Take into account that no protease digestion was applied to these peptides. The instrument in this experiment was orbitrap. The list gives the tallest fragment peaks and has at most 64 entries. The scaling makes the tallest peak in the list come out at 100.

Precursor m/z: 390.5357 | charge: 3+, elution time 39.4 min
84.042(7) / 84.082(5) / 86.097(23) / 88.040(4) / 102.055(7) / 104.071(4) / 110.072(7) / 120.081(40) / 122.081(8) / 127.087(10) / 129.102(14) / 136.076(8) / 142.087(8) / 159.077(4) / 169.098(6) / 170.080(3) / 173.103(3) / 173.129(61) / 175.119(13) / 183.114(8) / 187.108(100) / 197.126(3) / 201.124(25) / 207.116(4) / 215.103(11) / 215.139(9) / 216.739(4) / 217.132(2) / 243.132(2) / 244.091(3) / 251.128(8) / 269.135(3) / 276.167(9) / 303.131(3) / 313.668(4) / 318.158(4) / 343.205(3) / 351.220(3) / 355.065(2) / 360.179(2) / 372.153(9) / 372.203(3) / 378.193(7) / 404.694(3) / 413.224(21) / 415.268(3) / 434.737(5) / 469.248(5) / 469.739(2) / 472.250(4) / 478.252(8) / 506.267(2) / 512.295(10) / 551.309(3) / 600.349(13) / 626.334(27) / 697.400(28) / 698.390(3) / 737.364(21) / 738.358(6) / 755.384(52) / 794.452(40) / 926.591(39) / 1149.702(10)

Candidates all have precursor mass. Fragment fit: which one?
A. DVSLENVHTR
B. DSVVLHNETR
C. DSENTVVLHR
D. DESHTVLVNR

The answer is DVSLENVHTR, option A.

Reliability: high
Assigned peaks: [(86.097, "imm(L/I)"), (88.040, "a1+"), (102.055, "imm(E)"), (110.072, "imm(H)"), (173.129, "int. SL-CO"), (175.119, "y1+"), (183.114, "int. SL-H2O"), (187.108, "a2+"), (201.124, "int. SL"), (207.116, "y3++"), (215.103, "b2+"), (215.139, "int. LE-CO"), (243.132, "int. LE"), (244.091, "int. EN"), (276.167, "y2+"), (313.668, "y5++"), (378.193, "y6++"), (413.224, "y3+"), (434.737, "y7++"), (469.248, "y8-H2O++"), (469.739, "y8-NH3++"), (478.252, "y8++"), (512.295, "y4+"), (626.334, "y5+"), (737.364, "y6-H2O+"), (738.358, "y6-NH3+"), (755.384, "y6+")]